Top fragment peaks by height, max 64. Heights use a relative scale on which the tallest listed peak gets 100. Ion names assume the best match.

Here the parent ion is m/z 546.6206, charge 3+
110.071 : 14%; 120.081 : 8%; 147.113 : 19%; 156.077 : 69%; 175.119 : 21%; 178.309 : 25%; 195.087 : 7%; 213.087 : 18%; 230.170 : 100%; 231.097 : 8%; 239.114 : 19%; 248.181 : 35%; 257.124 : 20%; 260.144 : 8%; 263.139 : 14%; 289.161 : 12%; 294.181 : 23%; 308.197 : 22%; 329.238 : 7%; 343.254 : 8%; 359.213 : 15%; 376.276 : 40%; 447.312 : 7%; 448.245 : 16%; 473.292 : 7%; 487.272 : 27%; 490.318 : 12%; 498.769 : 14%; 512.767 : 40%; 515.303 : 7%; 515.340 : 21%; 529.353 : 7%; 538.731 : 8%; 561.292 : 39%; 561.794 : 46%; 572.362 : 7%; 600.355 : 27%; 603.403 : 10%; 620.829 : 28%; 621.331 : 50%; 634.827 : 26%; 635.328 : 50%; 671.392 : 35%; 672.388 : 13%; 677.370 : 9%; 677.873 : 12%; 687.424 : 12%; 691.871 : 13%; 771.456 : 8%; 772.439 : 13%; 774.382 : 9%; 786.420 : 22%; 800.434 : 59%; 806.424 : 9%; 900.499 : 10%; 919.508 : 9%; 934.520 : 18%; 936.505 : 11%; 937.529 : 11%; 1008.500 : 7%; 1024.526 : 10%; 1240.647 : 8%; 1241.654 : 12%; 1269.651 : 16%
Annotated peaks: [(230.170, "cleaved tag"), (156.077, "y1"), (561.794, "b8^2+ 13C"), (512.767, "b7^2+"), (561.292, "b8^2+"), (634.827, "b9^2+"), (257.124, "y2"), (239.114, "y2-H2O"), (448.245, "b6^2+"), (110.071, "imm H"), (1024.526, "b7"), (120.081, "imm F")]
Suggested sequence: (tmt)-GRPPEEEPFITH
How sure: confident
Mods: a TMT 6/10/11-plex tag on the N-terminus
Theoretical neutral mass: 1636.8412 Da
Error: -0.8 ppm
Intensity explained: 32%
Backbone bonds with an ion: 6 of 11
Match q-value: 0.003
Precursor neutral mass: 1636.840 Da

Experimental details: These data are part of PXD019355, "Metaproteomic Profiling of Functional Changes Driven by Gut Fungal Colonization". Taxon: Mus musculus. Conditions of this sample: material: jejunal tissue. For digestion, trypsin was used. Fragment spectra were generated by HCD and measured on Orbitrap Fusion Lumos.